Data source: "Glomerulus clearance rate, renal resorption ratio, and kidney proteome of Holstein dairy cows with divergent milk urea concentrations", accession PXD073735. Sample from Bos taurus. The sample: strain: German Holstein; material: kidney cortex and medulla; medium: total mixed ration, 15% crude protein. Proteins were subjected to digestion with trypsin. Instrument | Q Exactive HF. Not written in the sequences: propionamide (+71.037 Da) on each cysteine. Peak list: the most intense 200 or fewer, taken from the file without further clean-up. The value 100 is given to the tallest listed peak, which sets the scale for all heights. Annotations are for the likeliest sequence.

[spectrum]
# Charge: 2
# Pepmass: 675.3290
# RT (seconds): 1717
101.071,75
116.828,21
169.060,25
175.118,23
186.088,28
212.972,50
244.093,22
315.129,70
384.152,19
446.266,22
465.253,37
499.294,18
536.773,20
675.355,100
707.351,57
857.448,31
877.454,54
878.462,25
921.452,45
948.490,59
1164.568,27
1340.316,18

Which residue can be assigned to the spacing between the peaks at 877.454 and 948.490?
Subtraction gives 71.036, which matches the residue mass of alanine (A) (71.037).

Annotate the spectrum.
175.118 is y1 +R | 446.266 is y4 +GTL | 707.351 is y6 +SC | 877.454 is y8 +GI | 948.490 is y9 +A | 1164.568 is y11 +SE | 186.088 is b2 +GQ | 169.060 is b2-NH3 | 384.152 is b4-H2O | 101.071 is Q immonium | 878.462 is y8 isotope

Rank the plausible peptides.
* GQSEAGISCGTLR: 99%